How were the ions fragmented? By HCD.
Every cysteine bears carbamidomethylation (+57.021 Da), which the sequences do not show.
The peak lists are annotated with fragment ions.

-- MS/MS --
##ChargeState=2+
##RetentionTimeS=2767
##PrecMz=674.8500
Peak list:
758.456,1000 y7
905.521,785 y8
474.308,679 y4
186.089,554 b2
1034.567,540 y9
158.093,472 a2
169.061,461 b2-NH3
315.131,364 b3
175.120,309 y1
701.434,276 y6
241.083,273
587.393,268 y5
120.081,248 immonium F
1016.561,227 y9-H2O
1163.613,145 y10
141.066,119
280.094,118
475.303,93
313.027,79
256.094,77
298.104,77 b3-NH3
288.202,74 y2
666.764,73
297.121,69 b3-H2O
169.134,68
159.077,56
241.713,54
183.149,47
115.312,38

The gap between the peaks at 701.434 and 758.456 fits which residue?
Spacing 57.022 -> glycine (G), residue mass 57.021.

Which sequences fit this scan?
NAEEFGNISVLR
Reliability: 0.99
Competing matches: n/a

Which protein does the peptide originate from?
Acetylcholine receptor subunit delta (CHRND, Q07001), residues 91 to 102.

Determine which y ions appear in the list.
y1, y2, y4, y5, y6, y7, y8, y9 and y10.